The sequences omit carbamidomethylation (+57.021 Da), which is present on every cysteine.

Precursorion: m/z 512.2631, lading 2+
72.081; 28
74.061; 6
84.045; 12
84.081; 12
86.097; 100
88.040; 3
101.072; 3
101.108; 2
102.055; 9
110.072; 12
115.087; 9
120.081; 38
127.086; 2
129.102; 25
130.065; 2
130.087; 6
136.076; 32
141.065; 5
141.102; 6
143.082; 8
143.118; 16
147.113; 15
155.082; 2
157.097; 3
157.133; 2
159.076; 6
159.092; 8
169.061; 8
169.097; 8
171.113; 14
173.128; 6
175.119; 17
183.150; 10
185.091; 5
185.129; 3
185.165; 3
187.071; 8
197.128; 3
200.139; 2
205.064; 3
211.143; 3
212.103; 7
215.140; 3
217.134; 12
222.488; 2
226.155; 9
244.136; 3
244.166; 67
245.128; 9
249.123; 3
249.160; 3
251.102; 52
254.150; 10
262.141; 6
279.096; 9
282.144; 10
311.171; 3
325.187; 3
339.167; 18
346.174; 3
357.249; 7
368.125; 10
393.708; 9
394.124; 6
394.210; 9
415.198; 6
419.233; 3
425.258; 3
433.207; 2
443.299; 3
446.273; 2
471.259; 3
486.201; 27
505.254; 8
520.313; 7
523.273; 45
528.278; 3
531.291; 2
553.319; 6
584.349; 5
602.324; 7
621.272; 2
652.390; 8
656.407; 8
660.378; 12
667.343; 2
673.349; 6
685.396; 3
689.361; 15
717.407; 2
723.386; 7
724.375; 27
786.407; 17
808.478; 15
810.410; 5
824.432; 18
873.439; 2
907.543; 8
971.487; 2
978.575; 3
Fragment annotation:
- y1 +K, 147.113
- y2 +P, 244.166
- y3 +L, 357.249
- y4 +Y, 520.313
- y5 +M[+15.9949], 667.343
- y6 +G, 724.375
- y7^2 +L, 419.233
- b2 +EG, 187.071
- y1-H2O, 129.102
- y1-NH3, 130.087
- y2-H2O, 226.155
- b2-H2O, 169.061
- b3-H2O, 282.144
- b4-H2O, 339.167
- b5-H2O, 486.201
- a1, 102.055
- a2, 159.076
- internal-GM[+15.9949]Y, 368.125
- immonium E-H2O, 84.045
- immonium K-NH3, 84.081
- immonium L/I, 86.097
- immonium K, 101.108
- immonium Y, 136.076
Peptide candidates:
  EGLGM[+15.9949]YLPK (99%)
Theoretical neutral mass: 1022.5107 Da; Precursor error: +1.0 ppm; Matched intensity: 41%; Backbone bonds with an ion: 7 of 8; Protein: Transport protein USO1 (SMACR_09359, A0A8S8ZFR5); Protein's organism: Sordaria macrospora; Neutral mass: 1022.512 Da

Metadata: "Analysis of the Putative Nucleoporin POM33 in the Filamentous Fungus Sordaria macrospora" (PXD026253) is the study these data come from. Sample from Sordaria macrospora. Recorded for this sample: material: mycelium; medium: biomalt maize medium (BMM), liquid; time: 3 days growth; extract: anti-TagRFP-T pulldown, in-gel tryptic digest. Digest: trypsin. The data come from Q Exactive HF. Fragment peaks have been charge-reduced to 1+ wherever their charge could be determined.